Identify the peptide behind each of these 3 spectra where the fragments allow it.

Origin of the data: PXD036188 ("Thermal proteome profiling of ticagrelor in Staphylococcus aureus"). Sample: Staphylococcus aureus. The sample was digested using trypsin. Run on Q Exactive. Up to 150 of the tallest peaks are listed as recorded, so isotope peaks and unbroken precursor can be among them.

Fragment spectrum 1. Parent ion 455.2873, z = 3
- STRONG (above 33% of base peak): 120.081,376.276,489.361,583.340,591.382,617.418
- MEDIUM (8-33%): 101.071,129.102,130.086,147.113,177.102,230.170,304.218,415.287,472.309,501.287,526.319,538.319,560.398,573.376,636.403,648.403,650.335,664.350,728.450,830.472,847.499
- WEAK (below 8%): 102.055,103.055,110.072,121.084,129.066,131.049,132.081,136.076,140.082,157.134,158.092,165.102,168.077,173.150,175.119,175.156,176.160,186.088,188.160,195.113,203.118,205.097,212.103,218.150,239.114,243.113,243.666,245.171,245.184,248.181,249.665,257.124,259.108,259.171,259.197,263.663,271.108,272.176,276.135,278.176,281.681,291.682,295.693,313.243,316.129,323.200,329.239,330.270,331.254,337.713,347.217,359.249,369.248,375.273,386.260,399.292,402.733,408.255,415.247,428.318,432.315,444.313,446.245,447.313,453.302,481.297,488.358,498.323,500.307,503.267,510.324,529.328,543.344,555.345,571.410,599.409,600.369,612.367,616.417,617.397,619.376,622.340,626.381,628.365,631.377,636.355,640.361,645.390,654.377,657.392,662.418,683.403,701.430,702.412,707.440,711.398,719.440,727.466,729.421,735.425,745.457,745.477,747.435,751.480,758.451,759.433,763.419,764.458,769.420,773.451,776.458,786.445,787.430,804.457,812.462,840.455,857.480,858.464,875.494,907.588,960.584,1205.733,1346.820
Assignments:
  376.276 y1 +K[TMT6plex]
  489.361 y2 +I
  245.184 y2++
  560.398 y3 +A
  617.418 y4 +G
  745.477 y5 +Q
  415.287 b2 +GK[TMT6plex]
  472.309 b3 +G
  619.376 b4 +F
  747.435 b5 +Q
  804.457 b6 +G
  402.733 b6++
  875.494 b7 +A
  359.249 y1-NH3
  599.409 y4-H2O
  728.450 y5-NH3
  729.421 b5-H2O
  786.445 b6-H2O
  787.430 b6-NH3
  857.480 b7-H2O
  858.464 b7-NH3
  444.313 a3
  591.382 a4
  719.440 a5
  776.458 a6
  847.499 a7
  129.066 GA internal
  158.092 QG-CO internal
  177.102 GF-CO internal
  186.088 QG internal
  205.097 GF internal
  257.124 QGA internal
  276.135 FQ internal
  101.071 imm Q
  120.081 imm F
  230.170 cleaved tag
  121.084 imm F isotope
Sequence: GK[TMT6plex]GFQGAIK[TMT6plex] (firm, 99%)
Modifications: a TMT 6/10/11-plex tag on K2 and a TMT 6/10/11-plex tag on K9
Calculated monoisotopic mass: 1362.8389 Da
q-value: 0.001

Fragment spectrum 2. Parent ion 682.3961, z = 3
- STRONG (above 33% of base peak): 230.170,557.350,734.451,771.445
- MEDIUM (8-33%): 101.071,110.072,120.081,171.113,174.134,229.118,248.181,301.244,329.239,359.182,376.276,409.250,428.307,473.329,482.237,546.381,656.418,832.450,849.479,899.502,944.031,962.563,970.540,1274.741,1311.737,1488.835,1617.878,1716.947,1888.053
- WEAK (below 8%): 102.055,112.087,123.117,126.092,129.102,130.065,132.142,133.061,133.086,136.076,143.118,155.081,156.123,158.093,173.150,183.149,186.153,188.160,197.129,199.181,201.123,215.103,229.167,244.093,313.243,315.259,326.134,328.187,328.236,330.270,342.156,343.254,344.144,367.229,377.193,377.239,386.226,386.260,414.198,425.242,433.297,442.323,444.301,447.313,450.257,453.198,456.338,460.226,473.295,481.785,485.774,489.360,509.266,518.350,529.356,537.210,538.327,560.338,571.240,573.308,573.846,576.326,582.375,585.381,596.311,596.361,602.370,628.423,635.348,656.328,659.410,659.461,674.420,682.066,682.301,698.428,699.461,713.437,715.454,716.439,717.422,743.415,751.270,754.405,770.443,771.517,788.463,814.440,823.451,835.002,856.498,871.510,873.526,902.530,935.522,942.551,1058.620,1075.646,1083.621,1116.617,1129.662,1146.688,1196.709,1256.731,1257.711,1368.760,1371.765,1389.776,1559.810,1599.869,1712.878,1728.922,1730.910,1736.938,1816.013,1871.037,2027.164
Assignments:
  377.193 y2 +W[Oxidation]R
  734.451 y3 +K[TMT6plex]
  849.479 y4 +D
  425.242 y4++
  962.563 y5 +L
  481.785 y5++
  1075.646 y6 +L
  538.327 y6++
  1146.688 y7 +A
  573.846 y7++
  1274.741 y8 +Q
  1389.776 y9 +D
  1488.835 y10 +V
  1617.878 y11 +E
  1716.947 y12 +V
  329.239 b1 +[TMT6plex]-V
  428.307 b2 +V
  557.350 b3 +E
  656.418 b4 +V
  771.445 b5 +D
  899.502 b6 +Q
  970.540 b7 +A
  1083.621 b8 +L
  1196.709 b9 +L
  1311.737 b10 +D
  835.002 b11++ +K[TMT6plex]
  158.093 y1-NH3
  359.182 y2-H2O
  716.439 y3-H2O
  717.422 y3-NH3
  832.450 y4-NH3
  1058.620 y6-NH3
  1129.662 y7-NH3
  1256.731 y8-H2O
  1257.711 y8-NH3
  1371.765 y9-H2O
  1599.869 y11-H2O
  301.244 a1
  529.356 a3
  628.423 a4
  871.510 a6
  942.551 a7
  201.123 VE-CO internal
  215.103 VD internal
  229.118 VE internal
  244.093 DQ internal
  326.134 EVD-H2O internal
  328.187 VEV internal
  344.144 EVD internal
  414.198 VDQA internal
  473.295 DK[TMT6plex] internal
  560.338 K[TMT6plex]W[Oxidation] internal
  699.461 LLDK[TMT6plex] internal
  101.071 imm Q
  102.055 imm E
  112.087 imm R-NH3
  230.170 cleaved tag
Sequence: [TMT6plex]-VVEVDQALLDK[TMT6plex]W[Oxidation]R (fair, 75%); else none of these (speculative, 25%)

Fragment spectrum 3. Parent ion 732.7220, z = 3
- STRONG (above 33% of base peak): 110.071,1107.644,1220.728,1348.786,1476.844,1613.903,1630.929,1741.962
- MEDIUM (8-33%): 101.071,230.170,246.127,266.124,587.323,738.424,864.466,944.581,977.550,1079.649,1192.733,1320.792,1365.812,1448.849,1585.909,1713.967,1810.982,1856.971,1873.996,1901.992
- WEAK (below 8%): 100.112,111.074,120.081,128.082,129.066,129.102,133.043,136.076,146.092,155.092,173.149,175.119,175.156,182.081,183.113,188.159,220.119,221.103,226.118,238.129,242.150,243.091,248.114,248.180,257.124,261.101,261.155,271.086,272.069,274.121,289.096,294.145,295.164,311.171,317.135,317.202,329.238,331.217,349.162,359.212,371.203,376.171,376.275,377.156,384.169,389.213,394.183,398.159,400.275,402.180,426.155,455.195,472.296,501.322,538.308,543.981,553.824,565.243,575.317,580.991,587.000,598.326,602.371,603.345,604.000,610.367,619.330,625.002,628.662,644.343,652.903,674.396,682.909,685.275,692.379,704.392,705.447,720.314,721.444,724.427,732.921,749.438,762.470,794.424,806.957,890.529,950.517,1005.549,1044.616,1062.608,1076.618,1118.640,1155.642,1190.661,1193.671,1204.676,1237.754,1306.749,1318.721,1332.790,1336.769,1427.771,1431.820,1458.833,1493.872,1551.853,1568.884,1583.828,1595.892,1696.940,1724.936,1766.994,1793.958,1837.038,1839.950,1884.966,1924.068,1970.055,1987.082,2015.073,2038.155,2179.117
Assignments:
  182.081 y1 +Y
  295.164 y2 +L
  455.195 y3 +C[Carbamidomethyl]
  720.314 y5 +HQ
  359.212 b1 +[TMT6plex]-E
  472.296 b2 +L
  587.323 b3 +D
  944.581 b4 +K[TMT6plex]
  1107.644 b5 +Y
  1220.728 b6 +L
  1348.786 b7 +Q
  1476.844 b8 +Q
  1613.903 b9 +H
  1741.962 b10 +Q
  1901.992 b11 +C[Carbamidomethyl]
  2015.073 b12 +L
  565.243 y4-H2O
  1458.833 b8-H2O
  1595.892 b9-H2O
  1724.936 b10-NH3
  1884.966 b11-NH3
  331.217 a1
  1079.649 a5
  1192.733 a6
  1320.792 a7
  1448.849 a8
  1585.909 a9
  1713.967 a10
  1873.996 a11
  1987.082 a12
  238.129 QH-CO internal
  242.150 LQ internal
  246.127 C[Carbamidomethyl]L-CO internal
  257.124 QQ internal
  261.101 QC[Carbamidomethyl]-CO internal
  266.124 QH internal
  274.121 C[Carbamidomethyl]L internal
  289.096 QC[Carbamidomethyl] internal
  394.183 QQH internal
  402.180 QC[Carbamidomethyl]L internal
  426.155 HQC[Carbamidomethyl] internal
  749.438 LDK[TMT6plex]Y internal
  762.470 K[TMT6plex]YLQ internal
  101.071 imm Q
  110.071 imm H
  133.043 imm C(cam)
  136.076 imm Y
  230.170 cleaved tag
  111.074 imm H isotope
Sequence: [TMT6plex]-ELDK[TMT6plex]YLQQHQC[Carbamidomethyl]LY (firm, 99%)
Modifications: a TMT 6/10/11-plex tag on the N-terminus, a TMT 6/10/11-plex tag on K4 and carbamidomethylation on C11
Calculated monoisotopic mass: 2195.1451 Da
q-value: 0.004
Peptide ends: one end was not made by the enzyme